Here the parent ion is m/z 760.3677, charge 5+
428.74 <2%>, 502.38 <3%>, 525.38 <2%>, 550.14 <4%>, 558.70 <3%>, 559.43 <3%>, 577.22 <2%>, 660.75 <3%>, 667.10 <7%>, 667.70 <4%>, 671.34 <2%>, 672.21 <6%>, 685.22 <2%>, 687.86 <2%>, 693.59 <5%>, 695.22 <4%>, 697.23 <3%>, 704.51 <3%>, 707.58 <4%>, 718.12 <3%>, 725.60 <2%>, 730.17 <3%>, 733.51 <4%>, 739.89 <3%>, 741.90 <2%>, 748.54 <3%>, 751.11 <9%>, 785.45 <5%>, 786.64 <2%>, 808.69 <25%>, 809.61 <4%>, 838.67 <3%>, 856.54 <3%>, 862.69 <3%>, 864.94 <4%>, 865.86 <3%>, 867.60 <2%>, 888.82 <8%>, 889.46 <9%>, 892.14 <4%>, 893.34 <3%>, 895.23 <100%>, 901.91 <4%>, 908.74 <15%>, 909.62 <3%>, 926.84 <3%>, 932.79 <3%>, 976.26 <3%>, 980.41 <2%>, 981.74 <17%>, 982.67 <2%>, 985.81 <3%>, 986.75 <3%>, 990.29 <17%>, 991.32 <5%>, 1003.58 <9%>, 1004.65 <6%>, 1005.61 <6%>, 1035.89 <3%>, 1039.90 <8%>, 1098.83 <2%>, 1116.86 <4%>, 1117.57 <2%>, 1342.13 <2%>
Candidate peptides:
- TLTEINIAFLPYESQVYSLDSADSFQSFYSPHK (prob. 99%)
Mods: none; Formula: C175H253N39O56; Precursor mass error: -3.3 ppm; Source protein: Syntaxin-binding protein 1 (Stxbp1, O08599); Organism: Mus musculus
Peaks accounted for: 895.23 = y23^3, 808.69 = y14^2, 990.29 = y17^2, 981.74 = y25^3 or y17-17^2, 908.74 = y16^2, 751.11 = y13^2, 1003.58 = b9, 1004.65 = b9 iso1, 785.45 = b7, 856.54 = b8, 786.64 = b7 iso1

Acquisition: The sample was obtained from Mus musculus. The sample: run type: fraction series; material: brain; extract: whole proteome, in-gel tryptic digest; fraction: 7. The protein sample was treated with trypsin for digestion. Instrument: LTQ Orbitrap; fragmentation: CID. Fragment m/z values are accurate only to about 0.5.